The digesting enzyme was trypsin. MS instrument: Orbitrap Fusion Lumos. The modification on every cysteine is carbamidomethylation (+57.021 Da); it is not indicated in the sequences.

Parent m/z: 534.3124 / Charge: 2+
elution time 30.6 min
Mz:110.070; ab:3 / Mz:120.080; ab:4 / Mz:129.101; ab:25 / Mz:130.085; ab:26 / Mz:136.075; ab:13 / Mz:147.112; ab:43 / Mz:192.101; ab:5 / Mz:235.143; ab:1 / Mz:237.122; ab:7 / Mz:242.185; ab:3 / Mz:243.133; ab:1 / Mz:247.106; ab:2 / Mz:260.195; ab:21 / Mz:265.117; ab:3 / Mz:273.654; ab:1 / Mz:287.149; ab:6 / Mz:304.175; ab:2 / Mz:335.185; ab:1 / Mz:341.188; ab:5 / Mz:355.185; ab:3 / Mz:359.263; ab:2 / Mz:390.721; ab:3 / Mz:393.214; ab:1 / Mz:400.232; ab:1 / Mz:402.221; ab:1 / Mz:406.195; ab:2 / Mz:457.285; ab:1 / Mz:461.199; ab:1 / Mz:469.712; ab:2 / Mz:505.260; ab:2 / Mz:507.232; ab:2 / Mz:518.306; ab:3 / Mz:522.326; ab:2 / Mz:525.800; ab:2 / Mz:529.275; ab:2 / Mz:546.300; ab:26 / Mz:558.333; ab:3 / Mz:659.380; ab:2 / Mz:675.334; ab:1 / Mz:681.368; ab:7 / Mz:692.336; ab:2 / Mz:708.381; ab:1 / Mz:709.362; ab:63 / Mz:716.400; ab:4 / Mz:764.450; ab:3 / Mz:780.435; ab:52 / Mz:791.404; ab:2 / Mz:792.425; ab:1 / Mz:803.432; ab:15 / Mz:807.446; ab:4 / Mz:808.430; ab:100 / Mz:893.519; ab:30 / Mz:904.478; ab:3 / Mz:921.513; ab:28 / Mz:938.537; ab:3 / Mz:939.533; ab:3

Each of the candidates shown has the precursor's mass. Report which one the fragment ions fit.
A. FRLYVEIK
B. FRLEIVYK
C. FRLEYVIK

C. Looking at matched b and y ions, we get 6 for A, 8 for B and 12 for C.

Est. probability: 99%
Peak labels:
  147.112 y1
  260.195 y2
  359.263 y3
  522.326 y4
  764.450 y6
  304.175 b2
  546.300 b4
  273.654 b4++
  709.362 b5
  355.185 b5++
  808.430 b6
  921.513 b7
  129.101 y1-H2O
  130.085 y1-NH3
  242.185 y2-H2O
  287.149 b2-NH3
  400.232 b3-NH3
  529.275 b4-NH3
  692.336 b5-NH3
  791.404 b6-NH3
  518.306 a4
  681.368 a5
  780.435 a6
  893.519 a7
  525.800 p-NH3++
  243.133 int. LE
  406.195 int. LEY
  505.260 int. LEYV
  120.080 imm(F)
  136.075 imm(Y)